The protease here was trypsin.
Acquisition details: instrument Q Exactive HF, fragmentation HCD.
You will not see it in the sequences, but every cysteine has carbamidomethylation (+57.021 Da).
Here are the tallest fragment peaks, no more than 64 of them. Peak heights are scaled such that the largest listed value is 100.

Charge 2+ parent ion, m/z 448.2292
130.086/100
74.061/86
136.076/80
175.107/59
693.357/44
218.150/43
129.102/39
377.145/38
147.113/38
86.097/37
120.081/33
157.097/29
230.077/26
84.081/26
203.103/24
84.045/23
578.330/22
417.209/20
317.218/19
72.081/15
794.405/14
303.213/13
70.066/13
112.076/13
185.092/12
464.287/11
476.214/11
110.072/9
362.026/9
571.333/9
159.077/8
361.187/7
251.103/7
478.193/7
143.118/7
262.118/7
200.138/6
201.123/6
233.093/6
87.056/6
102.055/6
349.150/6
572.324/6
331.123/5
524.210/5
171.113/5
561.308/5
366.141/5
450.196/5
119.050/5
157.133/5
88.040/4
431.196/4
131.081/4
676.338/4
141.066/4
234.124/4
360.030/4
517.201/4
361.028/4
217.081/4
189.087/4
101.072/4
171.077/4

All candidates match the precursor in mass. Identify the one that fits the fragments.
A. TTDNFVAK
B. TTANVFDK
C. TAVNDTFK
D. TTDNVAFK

Candidate A, TTDNFVAK.

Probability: 99%
Labelled peaks: 147.113: y1, 218.150: y2, 317.218: y3, 464.287: y4, 578.330: y5, 693.357: y6, 794.405: y7, 203.103: b2, 129.102: y1-H2O, 130.086: y1-NH3, 200.138: y2-H2O, 201.123: y2-NH3, 561.308: y5-NH3, 185.092: b2-H2O, 74.061: a1, 175.107: a2, 143.118: internal-VA-CO, 171.113: internal-VA, 189.087: internal-TD-CO, 217.081: internal-TD, 230.077: internal-DN, 234.124: internal-NF-CO, 262.118: internal-NF, 331.123: internal-TDN, 361.187: internal-NFV, 377.145: internal-DNF, 476.214: internal-DNFV, 478.193: internal-TDNF, 72.081: immonium V, 84.081: immonium K-NH3, 87.056: immonium N, 88.040: immonium D, 120.081: immonium F